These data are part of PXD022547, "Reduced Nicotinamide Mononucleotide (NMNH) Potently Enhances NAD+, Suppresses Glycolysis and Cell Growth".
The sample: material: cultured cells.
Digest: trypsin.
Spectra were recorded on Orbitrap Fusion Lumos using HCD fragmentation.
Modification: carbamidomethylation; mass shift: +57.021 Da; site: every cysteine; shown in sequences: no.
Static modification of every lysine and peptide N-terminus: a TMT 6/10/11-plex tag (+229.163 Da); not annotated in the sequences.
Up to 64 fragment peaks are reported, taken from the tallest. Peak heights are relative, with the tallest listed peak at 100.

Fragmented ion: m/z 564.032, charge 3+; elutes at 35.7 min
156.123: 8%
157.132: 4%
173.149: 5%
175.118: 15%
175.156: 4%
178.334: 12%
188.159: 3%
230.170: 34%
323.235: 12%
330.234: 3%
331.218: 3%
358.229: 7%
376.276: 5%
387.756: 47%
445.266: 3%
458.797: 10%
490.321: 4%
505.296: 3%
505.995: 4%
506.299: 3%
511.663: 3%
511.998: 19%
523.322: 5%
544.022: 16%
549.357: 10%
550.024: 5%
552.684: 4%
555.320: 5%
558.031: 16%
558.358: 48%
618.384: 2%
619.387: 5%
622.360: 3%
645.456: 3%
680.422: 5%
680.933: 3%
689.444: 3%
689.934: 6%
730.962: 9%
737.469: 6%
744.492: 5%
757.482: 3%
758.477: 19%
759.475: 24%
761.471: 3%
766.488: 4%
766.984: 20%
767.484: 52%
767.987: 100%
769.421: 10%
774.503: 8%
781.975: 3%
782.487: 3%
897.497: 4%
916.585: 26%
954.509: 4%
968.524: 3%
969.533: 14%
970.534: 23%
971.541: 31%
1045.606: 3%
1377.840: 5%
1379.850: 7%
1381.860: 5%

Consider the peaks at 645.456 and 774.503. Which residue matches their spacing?
Taking the difference yields 129.047, in agreement with glutamate (E), residue mass 129.043.

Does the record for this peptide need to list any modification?
The answer is no.

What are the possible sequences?
TKLDELKR (90%)

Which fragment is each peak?
558.358 [parent-NH3^3] | 387.756 [y4^2] | 230.170 [whole tag] | 916.585 [b4] | 758.477 [b7^2] | 558.031 [parent-H2O^3] | 175.118 [y1] | 323.235 [y3^2] | 458.797 [b4^2] | 774.503 [y4] | 523.322 [b5^2] | 331.218 [b1] | 757.482 [y4-NH3] | 645.456 [y3] | 445.266 [y5^2]